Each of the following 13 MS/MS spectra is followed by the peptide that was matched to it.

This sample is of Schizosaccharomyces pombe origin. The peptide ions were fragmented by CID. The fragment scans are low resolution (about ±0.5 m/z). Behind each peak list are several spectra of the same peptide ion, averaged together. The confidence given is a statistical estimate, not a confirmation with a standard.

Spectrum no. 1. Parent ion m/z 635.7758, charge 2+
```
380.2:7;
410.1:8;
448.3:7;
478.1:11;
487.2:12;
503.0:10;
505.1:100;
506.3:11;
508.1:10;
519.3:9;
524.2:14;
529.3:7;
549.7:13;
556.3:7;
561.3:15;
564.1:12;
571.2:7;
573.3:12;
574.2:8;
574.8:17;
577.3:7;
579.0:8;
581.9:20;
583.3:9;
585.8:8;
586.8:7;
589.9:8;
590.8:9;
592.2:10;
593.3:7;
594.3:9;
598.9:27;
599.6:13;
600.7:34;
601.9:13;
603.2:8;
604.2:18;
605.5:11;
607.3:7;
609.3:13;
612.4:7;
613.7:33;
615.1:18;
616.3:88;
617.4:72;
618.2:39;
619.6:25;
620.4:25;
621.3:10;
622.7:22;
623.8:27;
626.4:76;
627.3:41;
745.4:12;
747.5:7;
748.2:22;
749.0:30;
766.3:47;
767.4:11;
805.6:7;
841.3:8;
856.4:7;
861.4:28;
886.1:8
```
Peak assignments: 505.1 -> y4 | 747.5 -> y6 +IE | 861.4 -> y7 +N | 410.1 -> b3 +DFM(ox) | 524.2 -> b4 +N | 766.3 -> b6 +IE | 487.2 -> y4-H2O | 748.2 -> b6-H2O | 626.4 -> prec-H2O^2+ | 767.4 -> b6 isotope
What it could be: {"DFM(ox)NIEPTC(cam)K": "fairly high, 90%"}
Mods: oxidation on M3 and carbamidomethylation on C9; Organism: Schizosaccharomyces pombe; Stretches of unproven order: D1-M3, I5-E6, P7-K10

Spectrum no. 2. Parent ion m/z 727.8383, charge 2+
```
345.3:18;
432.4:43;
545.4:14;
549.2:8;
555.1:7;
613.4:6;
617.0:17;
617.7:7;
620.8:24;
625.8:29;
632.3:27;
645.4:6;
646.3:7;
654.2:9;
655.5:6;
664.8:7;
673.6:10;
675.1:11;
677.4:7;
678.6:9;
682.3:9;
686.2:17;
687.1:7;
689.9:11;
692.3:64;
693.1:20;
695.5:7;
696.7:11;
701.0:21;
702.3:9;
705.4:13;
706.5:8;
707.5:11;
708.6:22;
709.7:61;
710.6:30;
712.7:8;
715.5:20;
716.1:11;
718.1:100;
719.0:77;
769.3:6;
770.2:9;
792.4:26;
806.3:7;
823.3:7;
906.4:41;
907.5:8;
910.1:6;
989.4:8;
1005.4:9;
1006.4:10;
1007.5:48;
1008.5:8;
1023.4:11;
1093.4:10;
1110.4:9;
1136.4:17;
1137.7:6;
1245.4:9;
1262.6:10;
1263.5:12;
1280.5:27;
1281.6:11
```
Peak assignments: 345.3 -> y3 +GIR | 432.4 -> y4 +S | 545.4 -> y5 +L | 632.3 -> y6 +S | 792.4 -> y7 +C(cam) | 906.4 -> y8 +N | 1007.5 -> y9 +T | 1136.4 -> y10 +E | 625.8 -> y11^2+ +N | 549.2 -> b5 | 823.3 -> b7 +NC(cam) | 910.1 -> b8 +S | 1023.4 -> b9 +L | 1110.4 -> b10 +S | 1280.5 -> b12 +GI | 989.4 -> y9-H2O | 645.4 -> b6-H2O | 646.3 -> b6-NH3 | 806.3 -> b7-NH3 | 1005.4 -> b9-H2O | 1006.4 -> b9-NH3 | 1093.4 -> b10-NH3 | 1262.6 -> b12-H2O | 1263.5 -> b12-NH3 | 907.5 -> y8 isotope | 1008.5 -> y9 isotope | 1281.6 -> b12 isotope
What it could be: {"GFNETNC(cam)SLSGIR": "high, 99%"}
Mods: carbamidomethylation on C7; Organism: Schizosaccharomyces pombe; Stretches of unproven order: G1-F2, G11-I12

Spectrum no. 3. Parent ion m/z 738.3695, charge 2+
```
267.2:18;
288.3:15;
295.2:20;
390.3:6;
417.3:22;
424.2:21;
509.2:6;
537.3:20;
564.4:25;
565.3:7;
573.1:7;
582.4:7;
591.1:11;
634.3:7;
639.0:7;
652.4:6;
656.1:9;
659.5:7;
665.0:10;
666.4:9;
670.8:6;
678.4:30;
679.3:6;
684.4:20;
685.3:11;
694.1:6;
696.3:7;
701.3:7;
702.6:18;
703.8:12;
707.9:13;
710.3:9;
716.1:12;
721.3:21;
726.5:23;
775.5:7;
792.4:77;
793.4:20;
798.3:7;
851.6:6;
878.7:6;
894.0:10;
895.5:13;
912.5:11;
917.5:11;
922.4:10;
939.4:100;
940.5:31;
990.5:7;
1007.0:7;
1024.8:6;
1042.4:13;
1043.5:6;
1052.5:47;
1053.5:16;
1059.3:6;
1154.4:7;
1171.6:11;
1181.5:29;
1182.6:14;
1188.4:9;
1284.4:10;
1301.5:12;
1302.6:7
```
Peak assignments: 288.3 -> y2 +IR | 417.3 -> y3 +E | 564.4 -> y4 +F | 678.4 -> y5 +N | 792.4 -> y6 +N | 939.4 -> y7 +F | 1052.5 -> y8 +L | 1181.5 -> y9 +E | 665.0 -> y10^2+ +F | 295.2 -> b2 +FF | 424.2 -> b3 +E | 537.3 -> b4 +L | 684.4 -> b5 +F | 798.3 -> b6 +N | 912.5 -> b7 +N | 1301.5 -> b10 +FEI | 775.5 -> y6-NH3 | 582.4 -> y9-H2O^2+ | 666.4 -> b5-H2O | 895.5 -> b7-NH3 | 1042.4 -> b8-NH3 | 1171.6 -> b9-NH3 | 267.2 -> a2 | 509.2 -> a4 | 565.3 -> y4 isotope | 679.3 -> y5 isotope | 685.3 -> b5 isotope | 793.4 -> y6 isotope | 940.5 -> y7 isotope | 1043.5 -> b8-NH3 isotope | 1053.5 -> y8 isotope | 1182.6 -> y9 isotope | 1302.6 -> b10 isotope
What it could be: {"FFELFNNFEIR": "high, 99%"}
Mods: none; Organism: Schizosaccharomyces pombe; Stretches of unproven order: none

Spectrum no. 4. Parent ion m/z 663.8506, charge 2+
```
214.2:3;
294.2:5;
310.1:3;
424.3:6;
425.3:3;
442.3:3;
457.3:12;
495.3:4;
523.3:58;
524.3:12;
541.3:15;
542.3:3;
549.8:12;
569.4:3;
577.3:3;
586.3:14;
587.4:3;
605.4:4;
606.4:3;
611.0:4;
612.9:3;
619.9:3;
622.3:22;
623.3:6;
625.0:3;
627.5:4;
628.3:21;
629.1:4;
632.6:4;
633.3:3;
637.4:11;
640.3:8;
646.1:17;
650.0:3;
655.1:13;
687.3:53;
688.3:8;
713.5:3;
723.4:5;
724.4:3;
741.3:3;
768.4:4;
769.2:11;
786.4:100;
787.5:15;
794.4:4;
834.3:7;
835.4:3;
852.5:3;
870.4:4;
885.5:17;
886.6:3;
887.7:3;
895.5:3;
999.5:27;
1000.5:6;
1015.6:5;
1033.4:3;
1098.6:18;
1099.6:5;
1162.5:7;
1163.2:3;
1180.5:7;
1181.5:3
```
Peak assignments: 294.2 -> y2 +FK | 457.3 -> y3 +Y | 586.3 -> y4 +E | 687.3 -> y5 +T | 786.4 -> y6 +V | 885.5 -> y7 +V | 999.5 -> y8 +N | 1098.6 -> y9 +V | 549.8 -> y9^2+ | 442.3 -> b4 | 541.3 -> b5 +V | 640.3 -> b6 +V | 741.3 -> b7 +T | 870.4 -> b8 +E | 1033.4 -> b9 +Y | 1180.5 -> b10 +F | 768.4 -> y6-H2O | 310.1 -> b3-H2O | 424.3 -> b4-H2O | 523.3 -> b5-H2O | 622.3 -> b6-H2O | 723.4 -> b7-H2O | 852.5 -> b8-H2O | 1015.6 -> b9-H2O | 1162.5 -> b10-H2O | 655.1 -> prec-H2O^2+ | 542.3 -> b5 isotope | 587.4 -> y4 isotope | 688.3 -> y5 isotope | 787.5 -> y6 isotope | 886.6 -> y7 isotope | 1000.5 -> y8 isotope | 1099.6 -> y9 isotope | 1181.5 -> b10 isotope
What it could be: {"EVVNVVTEYFK": "high, 99%"}
Mods: none; Organism: Schizosaccharomyces pombe; Stretches of unproven order: E1-V2

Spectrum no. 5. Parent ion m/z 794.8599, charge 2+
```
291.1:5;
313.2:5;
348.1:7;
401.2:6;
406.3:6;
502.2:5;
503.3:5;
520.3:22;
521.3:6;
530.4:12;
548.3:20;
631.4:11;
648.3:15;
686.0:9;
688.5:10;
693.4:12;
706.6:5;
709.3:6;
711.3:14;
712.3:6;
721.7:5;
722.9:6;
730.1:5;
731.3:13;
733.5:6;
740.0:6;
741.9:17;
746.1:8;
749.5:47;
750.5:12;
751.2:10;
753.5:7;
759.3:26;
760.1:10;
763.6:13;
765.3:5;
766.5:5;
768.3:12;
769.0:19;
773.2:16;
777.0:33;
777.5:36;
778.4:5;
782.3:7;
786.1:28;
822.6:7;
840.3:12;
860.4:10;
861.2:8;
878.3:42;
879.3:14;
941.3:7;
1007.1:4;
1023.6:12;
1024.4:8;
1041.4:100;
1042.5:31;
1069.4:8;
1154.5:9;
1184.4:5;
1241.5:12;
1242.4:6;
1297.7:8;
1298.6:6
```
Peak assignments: 291.1 -> y3 +GSK | 406.3 -> y4 +D | 520.3 -> y5 +N | 648.3 -> y6 +Q | 749.5 -> y7 +T | 878.3 -> y8 +E | 1041.4 -> y9 +Y | 1154.5 -> y10 +L | 1241.5 -> y11 +S | 686.0 -> y12^2+ +E | 348.1 -> b3 +FAE | 548.3 -> b5 +SL | 711.3 -> b6 +Y | 840.3 -> b7 +E | 941.3 -> b8 +T | 1069.4 -> b9 +Q | 502.2 -> y5-H2O | 731.3 -> y7-H2O | 860.4 -> y8-H2O | 693.4 -> b6-H2O | 786.1 -> prec-H2O^2+ | 712.3 -> b6 isotope | 750.5 -> y7 isotope | 879.3 -> y8 isotope | 1042.5 -> y9 isotope | 1242.4 -> y11 isotope
What it could be: {"FAESLYETQNDGSK": "high, 99%"}
Mods: none; Organism: Schizosaccharomyces pombe; Stretches of unproven order: F1-A2, G12-K14

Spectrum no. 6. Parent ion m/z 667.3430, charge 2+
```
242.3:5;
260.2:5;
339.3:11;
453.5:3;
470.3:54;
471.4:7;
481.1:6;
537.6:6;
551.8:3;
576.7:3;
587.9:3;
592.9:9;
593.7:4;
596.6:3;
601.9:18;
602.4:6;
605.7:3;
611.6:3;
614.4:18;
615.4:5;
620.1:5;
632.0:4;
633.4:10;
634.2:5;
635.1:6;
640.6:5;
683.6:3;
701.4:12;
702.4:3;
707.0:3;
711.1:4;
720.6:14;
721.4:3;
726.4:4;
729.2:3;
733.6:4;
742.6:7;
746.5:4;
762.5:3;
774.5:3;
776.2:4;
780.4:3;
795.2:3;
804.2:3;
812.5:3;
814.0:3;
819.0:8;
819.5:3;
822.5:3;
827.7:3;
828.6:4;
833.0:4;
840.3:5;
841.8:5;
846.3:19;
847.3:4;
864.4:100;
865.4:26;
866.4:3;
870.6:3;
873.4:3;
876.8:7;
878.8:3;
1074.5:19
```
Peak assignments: 260.2 -> y2 +QL | 470.3 -> y4 +PI | 633.4 -> y5 +Y | 720.6 -> y6 +S | 614.4 -> b5 | 701.4 -> b6 +S | 864.4 -> b7 +Y | 1074.5 -> b9 +PI | 601.9 -> b10^2+ +Q | 846.3 -> b7-H2O | 592.9 -> b10-H2O^2+ | 471.4 -> y4 isotope | 721.4 -> y6 isotope | 847.3 -> b7-H2O isotope | 865.4 -> b7 isotope
What it could be: {"HSEFISYPIQL": "high, 99%"}
Mods: none; Organism: Schizosaccharomyces pombe; Stretches of unproven order: H1-I5, P8-I9

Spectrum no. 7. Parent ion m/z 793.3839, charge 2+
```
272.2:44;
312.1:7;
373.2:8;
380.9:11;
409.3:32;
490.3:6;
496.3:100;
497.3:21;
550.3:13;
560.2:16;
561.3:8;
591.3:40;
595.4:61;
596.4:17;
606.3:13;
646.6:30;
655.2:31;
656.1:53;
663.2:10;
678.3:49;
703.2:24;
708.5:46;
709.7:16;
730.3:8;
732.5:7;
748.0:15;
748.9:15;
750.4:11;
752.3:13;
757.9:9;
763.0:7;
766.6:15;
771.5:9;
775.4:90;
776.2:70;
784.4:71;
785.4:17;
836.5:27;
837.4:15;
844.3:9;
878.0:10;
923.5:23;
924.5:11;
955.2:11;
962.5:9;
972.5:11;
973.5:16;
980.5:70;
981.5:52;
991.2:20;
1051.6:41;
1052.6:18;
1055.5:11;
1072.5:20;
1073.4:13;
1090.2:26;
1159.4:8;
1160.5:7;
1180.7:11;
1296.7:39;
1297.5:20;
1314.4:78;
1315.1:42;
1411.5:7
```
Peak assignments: 272.2 -> y2 +PR | 409.3 -> y3 +H | 496.3 -> y4 +S | 595.4 -> y5 +V | 708.5 -> y6 +I | 836.5 -> y7 +Q | 923.5 -> y8 +S | 980.5 -> y9 +G | 1051.6 -> y10 +A | 1180.7 -> y11 +E | 591.3 -> y11^2+ | 655.2 -> y12^2+ +E | 606.3 -> b5 | 663.2 -> b6 +G | 750.4 -> b7 +S | 1411.5 -> b13 | 962.5 -> y9-H2O | 732.5 -> b7-H2O | 973.5 -> b9-H2O | 1072.5 -> b10-H2O | 1296.7 -> b12-H2O | 784.4 -> prec-H2O^2+ | 497.3 -> y4 isotope | 596.4 -> y5 isotope | 837.4 -> y7 isotope | 924.5 -> y8 isotope | 981.5 -> y9 isotope | 1052.6 -> y10 isotope | 1073.4 -> b10-H2O isotope | 1297.5 -> b12-H2O isotope
What it could be: {"FEEEAGSQIVSHPR": "high, 99%"}
Mods: none; Organism: Schizosaccharomyces pombe; Stretches of unproven order: F1-E2

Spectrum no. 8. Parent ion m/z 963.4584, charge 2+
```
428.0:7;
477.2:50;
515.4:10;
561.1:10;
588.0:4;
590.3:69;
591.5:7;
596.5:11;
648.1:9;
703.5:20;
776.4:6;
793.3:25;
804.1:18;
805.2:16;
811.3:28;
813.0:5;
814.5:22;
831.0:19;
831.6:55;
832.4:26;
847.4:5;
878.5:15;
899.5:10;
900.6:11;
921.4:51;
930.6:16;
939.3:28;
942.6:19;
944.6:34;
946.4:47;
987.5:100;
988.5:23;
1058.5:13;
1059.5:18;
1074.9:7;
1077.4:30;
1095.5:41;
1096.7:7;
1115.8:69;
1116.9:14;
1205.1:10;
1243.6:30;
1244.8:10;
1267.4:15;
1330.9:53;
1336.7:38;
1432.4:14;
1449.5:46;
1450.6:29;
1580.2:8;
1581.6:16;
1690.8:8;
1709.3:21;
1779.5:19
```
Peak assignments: 477.2 -> y4 | 590.3 -> y5 +I | 703.5 -> y6 +I | 831.6 -> y7 +Q | 930.6 -> y8 +V | 987.5 -> y9 +G | 1058.5 -> y10 +A | 1115.8 -> y11 +G | 1243.6 -> y12 +Q | 1330.9 -> y13 +S | 804.1 -> y15^2+ +M(ox)E | 811.3 -> b7 | 939.3 -> b9 +GA | 1095.5 -> b11 +GV | 1336.7 -> b13 +QI | 1449.5 -> b14 +I | 814.5 -> y7-NH3 | 793.3 -> b7-H2O | 921.4 -> b9-H2O | 1077.4 -> b11-H2O | 1690.8 -> b16-H2O | 832.4 -> y7 isotope | 988.5 -> y9 isotope | 1096.7 -> b11 isotope | 1116.9 -> y11 isotope | 1450.6 -> b14 isotope
What it could be: {"DGFM(ox)ESQGAGVQIIMQAK": "high, 99%"}
Mods: oxidation on M4; Organism: Schizosaccharomyces pombe; Stretches of unproven order: D1-F3, M4-E5, M15-K18

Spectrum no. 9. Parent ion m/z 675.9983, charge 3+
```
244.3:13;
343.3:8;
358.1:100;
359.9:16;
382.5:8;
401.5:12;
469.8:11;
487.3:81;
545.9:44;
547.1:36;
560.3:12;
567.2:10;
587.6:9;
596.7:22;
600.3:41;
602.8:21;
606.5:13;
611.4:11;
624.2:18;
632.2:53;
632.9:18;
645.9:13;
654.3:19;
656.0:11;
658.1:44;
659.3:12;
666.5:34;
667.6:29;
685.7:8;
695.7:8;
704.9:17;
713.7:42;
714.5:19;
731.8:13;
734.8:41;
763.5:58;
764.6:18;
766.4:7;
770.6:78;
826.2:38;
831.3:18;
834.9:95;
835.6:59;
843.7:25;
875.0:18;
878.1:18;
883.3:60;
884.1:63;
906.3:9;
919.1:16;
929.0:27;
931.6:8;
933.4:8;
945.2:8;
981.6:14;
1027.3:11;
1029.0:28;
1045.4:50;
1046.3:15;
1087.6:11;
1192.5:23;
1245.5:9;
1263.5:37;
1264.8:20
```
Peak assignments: 358.1 -> y3 +NPK | 487.3 -> y4 +E | 600.3 -> y5 +L | 763.5 -> y6 +Y | 382.5 -> y6^2+ | 981.6 -> y8 +FA | 878.1 -> y14^2+ | 831.3 -> b7 | 1045.4 -> b9 +TL | 1192.5 -> b10 +F | 596.7 -> b10^2+ | 1263.5 -> b11 +A | 632.2 -> b11^2+ | 713.7 -> b12^2+ +Y | 770.6 -> b13^2+ +L | 834.9 -> b14^2+ +E | 1245.5 -> b11-H2O | 704.9 -> b12-H2O^2+ | 931.6 -> b16-H2O^2+ | 764.6 -> y6 isotope | 1046.3 -> b9 isotope
What it could be: {"GITWDEETLFAYLENPK": "high, 99%"}
Mods: none; Organism: Schizosaccharomyces pombe; Stretches of unproven order: G1-T3, W4-E7, T8-L9, N15-K17

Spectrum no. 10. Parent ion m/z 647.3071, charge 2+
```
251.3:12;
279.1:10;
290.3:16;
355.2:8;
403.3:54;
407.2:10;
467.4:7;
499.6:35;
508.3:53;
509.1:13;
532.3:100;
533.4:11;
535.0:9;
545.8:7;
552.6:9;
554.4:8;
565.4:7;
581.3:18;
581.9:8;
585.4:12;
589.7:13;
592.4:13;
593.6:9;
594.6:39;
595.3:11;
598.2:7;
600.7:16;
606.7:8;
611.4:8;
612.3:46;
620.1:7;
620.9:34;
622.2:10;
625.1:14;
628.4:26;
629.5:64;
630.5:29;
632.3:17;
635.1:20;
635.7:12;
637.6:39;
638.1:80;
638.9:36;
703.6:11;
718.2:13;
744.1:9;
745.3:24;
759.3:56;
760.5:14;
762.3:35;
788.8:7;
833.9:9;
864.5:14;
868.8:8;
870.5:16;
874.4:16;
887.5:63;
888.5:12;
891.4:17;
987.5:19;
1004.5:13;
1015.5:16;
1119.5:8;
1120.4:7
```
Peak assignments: 290.3 -> y2 +DR | 403.3 -> y3 +L | 532.3 -> y4 +E | 759.3 -> y6 +NL | 887.5 -> y7 +Q | 1015.5 -> y8 +Q | 508.3 -> y8^2+ | 279.1 -> b2 +DY | 407.2 -> b3 +Q | 762.3 -> b6 +QNL | 891.4 -> b7 +E | 1004.5 -> b8 +L | 1119.5 -> b9 +D | 628.4 -> y5-NH3 | 870.5 -> y7-NH3 | 632.3 -> b5-NH3 | 745.3 -> b6-NH3 | 874.4 -> b7-NH3 | 987.5 -> b8-NH3 | 638.1 -> prec-H2O^2+ | 533.4 -> y4 isotope | 888.5 -> y7 isotope
What it could be: {"DYQQNLELDR": "high, 99%"}
Mods: none; Organism: Schizosaccharomyces pombe; Stretches of unproven order: D1-Y2, N5-L6

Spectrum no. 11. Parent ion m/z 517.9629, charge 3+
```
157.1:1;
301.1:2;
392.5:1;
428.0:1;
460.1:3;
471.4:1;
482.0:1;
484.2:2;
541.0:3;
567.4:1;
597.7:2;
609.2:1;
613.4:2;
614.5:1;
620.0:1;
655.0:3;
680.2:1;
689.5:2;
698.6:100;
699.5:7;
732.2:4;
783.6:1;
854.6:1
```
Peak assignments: 783.6 -> y7 | 854.6 -> y8 +A | 541.0 -> y10^2+ +IL | 597.7 -> y11^2+ +I | 655.0 -> y12^2+ +D | 689.5 -> y13-H2O^2+ | 698.6 -> y13^2+ or b7
What it could be: {"GVSDIILAGLESHLK": "high, 99%"}
Mods: none; Organism: Schizosaccharomyces pombe; Stretches of unproven order: G1-S3, G9-K15

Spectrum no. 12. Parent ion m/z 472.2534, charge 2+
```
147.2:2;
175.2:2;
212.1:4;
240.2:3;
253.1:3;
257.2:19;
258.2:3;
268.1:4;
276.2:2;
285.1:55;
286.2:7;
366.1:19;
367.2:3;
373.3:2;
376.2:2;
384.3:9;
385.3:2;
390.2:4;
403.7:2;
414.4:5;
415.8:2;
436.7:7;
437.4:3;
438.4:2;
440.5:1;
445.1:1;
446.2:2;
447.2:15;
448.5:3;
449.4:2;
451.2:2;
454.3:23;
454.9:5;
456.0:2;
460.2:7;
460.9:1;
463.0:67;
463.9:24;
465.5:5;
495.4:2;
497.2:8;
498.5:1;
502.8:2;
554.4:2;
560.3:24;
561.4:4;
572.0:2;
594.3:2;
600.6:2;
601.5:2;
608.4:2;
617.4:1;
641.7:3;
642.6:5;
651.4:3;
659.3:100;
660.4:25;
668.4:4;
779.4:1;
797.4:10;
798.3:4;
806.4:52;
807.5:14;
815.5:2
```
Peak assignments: 390.2 -> y3 +NEK | 447.2 -> y4 +G | 560.3 -> y5 +L | 659.3 -> y6 +V | 806.4 -> y7 +F | 285.1 -> b2 +HF | 384.3 -> b3 +V | 497.2 -> b4 +L | 668.4 -> b6 +GN | 797.4 -> b7 +E | 366.1 -> b3-H2O | 651.4 -> b6-NH3 | 257.2 -> a2 | 463.0 -> prec-H2O^2+ | 385.3 -> b3 isotope | 561.4 -> y5 isotope | 660.4 -> y6 isotope | 798.3 -> b7 isotope | 807.5 -> y7 isotope
What it could be: {"HFVLGNEK": "high, 99%"}
Mods: none; Organism: Schizosaccharomyces pombe; Stretches of unproven order: none

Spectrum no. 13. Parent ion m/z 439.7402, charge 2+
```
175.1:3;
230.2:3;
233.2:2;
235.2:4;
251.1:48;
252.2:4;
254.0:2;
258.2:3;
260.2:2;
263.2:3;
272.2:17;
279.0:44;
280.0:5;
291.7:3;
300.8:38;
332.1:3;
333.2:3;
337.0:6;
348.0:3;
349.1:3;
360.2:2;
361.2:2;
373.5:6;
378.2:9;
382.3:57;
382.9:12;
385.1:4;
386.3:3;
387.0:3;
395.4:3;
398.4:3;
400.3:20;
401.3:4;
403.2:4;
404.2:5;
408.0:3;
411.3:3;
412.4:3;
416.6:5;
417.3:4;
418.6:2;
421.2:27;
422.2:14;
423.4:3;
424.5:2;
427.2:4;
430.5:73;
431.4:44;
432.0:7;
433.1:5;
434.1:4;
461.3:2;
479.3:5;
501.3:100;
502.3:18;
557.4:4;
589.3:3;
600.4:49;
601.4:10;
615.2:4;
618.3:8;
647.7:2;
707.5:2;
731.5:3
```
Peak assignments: 175.1 -> y1 +R | 272.2 -> y2 +P | 400.3 -> y3 +K | 501.3 -> y4 +T | 600.4 -> y5 +V | 300.8 -> y5^2+ | 279.0 -> b2 +DY | 378.2 -> b3 +V | 479.3 -> b4 +T | 360.2 -> b3-H2O | 461.3 -> b4-H2O | 589.3 -> b5-H2O | 251.1 -> a2 | 382.3 -> y3-H2O or y6^2+ | 430.5 -> prec-H2O^2+ | 401.3 -> y3 isotope | 502.3 -> y4 isotope | 601.4 -> y5 isotope
What it could be: {"DYVTKPR": "high, 99%"}
Mods: none; Organism: Schizosaccharomyces pombe; Stretches of unproven order: D1-Y2